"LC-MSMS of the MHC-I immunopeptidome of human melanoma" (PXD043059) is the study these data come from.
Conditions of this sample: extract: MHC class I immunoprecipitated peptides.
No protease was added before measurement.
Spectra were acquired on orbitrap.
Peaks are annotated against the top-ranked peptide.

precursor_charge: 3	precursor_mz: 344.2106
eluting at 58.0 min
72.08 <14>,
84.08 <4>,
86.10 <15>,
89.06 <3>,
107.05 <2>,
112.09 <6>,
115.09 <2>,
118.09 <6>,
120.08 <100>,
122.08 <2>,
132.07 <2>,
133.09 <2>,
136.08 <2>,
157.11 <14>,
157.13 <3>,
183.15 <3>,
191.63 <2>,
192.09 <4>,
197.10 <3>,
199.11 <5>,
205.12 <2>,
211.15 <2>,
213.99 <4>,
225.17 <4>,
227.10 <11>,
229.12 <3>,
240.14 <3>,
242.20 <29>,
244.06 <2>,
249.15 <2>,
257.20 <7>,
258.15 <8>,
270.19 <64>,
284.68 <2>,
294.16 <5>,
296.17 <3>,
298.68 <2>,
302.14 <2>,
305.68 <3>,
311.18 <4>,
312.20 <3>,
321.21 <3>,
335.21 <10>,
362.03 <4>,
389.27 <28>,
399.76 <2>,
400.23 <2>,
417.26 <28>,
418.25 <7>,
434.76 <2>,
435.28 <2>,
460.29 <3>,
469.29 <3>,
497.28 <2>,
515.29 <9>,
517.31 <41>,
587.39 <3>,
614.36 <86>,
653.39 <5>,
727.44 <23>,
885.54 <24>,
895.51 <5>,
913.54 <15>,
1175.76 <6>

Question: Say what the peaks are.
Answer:
ion	m/z
F immonium	120.08
y6	614.36
b2	270.19
y5	517.31
a2	242.20
b3	417.26
a3	389.27
a8	885.54
b6	727.44
b8	913.54
L/I immonium	86.10
V immonium	72.08
y1	118.09
R-17 immonium	112.09
PGR internal	311.18
y4	460.29
PGRVS internal	497.28
GRVS internal	400.23
y6-18^2	298.68
y2	205.12
b4-17^2	249.15

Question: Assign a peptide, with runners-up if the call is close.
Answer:
  RLFPGRVSV - near certain

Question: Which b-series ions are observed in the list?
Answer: b2, b3, b6 and b8.

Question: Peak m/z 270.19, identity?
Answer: Ion: b2. m/z: 270.19. Corresponds to the first 2 residues (RL), charge 1+.